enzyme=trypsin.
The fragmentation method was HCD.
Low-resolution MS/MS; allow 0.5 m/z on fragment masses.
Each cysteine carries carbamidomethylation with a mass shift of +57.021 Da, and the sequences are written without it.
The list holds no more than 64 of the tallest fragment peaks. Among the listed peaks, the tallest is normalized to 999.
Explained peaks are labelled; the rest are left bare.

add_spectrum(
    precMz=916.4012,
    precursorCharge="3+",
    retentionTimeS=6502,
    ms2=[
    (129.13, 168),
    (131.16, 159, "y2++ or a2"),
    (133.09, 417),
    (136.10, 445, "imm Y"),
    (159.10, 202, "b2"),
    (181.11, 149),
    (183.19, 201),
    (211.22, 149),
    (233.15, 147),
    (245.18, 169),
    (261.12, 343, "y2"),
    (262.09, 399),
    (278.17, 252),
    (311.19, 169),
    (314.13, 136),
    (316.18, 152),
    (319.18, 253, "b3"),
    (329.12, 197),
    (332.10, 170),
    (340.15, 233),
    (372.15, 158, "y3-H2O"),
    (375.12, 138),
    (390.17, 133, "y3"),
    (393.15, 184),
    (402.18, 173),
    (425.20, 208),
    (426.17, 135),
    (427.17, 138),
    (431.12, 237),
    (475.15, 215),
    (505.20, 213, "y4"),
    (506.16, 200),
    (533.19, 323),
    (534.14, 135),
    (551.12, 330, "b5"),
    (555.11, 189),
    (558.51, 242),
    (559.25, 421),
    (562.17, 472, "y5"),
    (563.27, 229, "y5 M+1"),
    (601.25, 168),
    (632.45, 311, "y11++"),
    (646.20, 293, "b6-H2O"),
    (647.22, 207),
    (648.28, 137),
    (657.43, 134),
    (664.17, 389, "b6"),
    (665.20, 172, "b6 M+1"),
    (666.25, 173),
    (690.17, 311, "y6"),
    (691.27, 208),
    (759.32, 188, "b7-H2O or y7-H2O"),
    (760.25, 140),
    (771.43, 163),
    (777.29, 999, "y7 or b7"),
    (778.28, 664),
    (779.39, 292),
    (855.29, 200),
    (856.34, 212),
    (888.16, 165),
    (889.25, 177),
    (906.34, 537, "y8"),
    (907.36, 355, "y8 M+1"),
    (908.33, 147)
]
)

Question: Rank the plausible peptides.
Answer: SACTMLLDSEVYNM[Oxidation]PLESQGDENK - 0.99

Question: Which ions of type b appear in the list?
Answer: b2, b3, b5 and b6.

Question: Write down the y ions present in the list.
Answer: y2, y3, y4, y5, y6, y8 and y11.

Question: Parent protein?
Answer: Ankyrin repeat domain-containing protein 11 (Ankrd11, E9Q4F7), residues 2533 to 2556.